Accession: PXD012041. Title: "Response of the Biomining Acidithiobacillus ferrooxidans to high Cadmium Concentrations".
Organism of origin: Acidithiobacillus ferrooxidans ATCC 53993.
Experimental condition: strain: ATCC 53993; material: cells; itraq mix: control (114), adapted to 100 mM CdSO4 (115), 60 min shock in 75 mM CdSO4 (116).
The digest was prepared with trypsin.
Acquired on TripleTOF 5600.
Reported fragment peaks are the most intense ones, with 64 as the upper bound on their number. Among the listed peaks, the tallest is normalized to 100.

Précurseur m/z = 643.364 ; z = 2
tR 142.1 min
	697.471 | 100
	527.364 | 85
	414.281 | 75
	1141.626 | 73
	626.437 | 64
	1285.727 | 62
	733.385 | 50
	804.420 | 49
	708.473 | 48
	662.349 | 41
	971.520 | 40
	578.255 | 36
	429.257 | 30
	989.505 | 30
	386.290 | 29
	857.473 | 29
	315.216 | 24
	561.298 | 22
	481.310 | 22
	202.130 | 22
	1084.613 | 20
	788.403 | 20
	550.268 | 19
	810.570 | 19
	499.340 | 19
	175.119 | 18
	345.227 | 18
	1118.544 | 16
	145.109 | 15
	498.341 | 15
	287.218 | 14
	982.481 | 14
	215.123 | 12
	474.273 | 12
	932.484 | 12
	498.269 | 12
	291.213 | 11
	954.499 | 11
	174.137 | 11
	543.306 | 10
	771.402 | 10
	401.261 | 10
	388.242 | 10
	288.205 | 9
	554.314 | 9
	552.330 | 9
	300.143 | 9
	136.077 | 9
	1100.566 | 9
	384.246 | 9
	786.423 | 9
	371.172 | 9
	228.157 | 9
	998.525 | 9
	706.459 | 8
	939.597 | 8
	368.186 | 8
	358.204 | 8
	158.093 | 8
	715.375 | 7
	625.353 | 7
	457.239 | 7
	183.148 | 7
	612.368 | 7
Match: (itraq4)-GLNC(mmts)PLPILR - very strong, 99%
PTMs: an iTRAQ 4-plex tag on the N-terminus and methylthio (MMTS) blocking on C4 | Elemental formula: C54[13C]3H100N15[15N]O13S2 | Calculated monoisotopic mass: 1284.7168 Da | Explained intensity: 33%
Fragment matches: tag ion at 145.109, y1-NH3 at 158.093, a1 at 174.137, y1 at 175.119, b1 at 202.130, a2 at 287.218, y2 at 288.205, b2 at 315.216, a3 at 401.261, b3 at 429.257, y4-NH3 at 481.310, y4 at 498.341, b4 at 578.255, y6 at 708.473, b6 at 788.403, y7 at 857.473, y8-NH3 at 954.499, y8 at 971.520, b8 at 998.525, y9 at 1084.613, precursor at 1285.727